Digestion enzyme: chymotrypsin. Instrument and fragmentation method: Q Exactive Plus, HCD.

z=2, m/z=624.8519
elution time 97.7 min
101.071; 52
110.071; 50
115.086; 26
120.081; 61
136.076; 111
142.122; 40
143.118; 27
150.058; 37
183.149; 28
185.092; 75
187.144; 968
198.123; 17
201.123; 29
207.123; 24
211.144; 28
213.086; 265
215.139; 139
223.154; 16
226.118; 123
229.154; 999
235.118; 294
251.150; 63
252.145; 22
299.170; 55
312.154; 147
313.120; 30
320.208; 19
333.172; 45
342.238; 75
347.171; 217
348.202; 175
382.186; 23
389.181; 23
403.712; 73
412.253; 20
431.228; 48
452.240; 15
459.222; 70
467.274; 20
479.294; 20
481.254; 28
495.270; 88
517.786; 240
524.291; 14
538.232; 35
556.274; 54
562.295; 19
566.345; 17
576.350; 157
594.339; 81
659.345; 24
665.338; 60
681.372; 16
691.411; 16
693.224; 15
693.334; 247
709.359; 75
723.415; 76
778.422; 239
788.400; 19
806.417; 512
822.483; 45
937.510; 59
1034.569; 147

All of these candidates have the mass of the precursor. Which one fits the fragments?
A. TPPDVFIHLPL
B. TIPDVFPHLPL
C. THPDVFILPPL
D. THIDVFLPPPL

Choose B, TIPDVFPHLPL. b and y ions with a match: 3 for A, 10 for B, 1 for C and 1 for D.

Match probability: 0.99
Peak labels: 229.154 = y2 +PL; 342.238 = y3 +L; 479.294 = y4 +H; 576.350 = y5 +P; 723.415 = y6 +F; 822.483 = y7 +V; 937.510 = y8 +D; 1034.569 = y9 +P; 517.786 = y9^2; 215.139 = b2 +TI; 211.144 = y2-18; 187.144 = a2; 185.092 = PD-28 internal; 207.123 = PH-28 internal; 213.086 = PD internal; 223.154 = HL-28 internal; 235.118 = PH internal; 251.150 = HL internal; 312.154 = PDV internal; 348.202 = PHL internal; 382.186 = FPH internal; 459.222 = PDVF internal; 481.254 = VFPH internal; 495.270 = FPHL internal; 556.274 = PDVFP internal; 693.334 = PDVFPH internal; 110.071 = imm H; 120.081 = imm F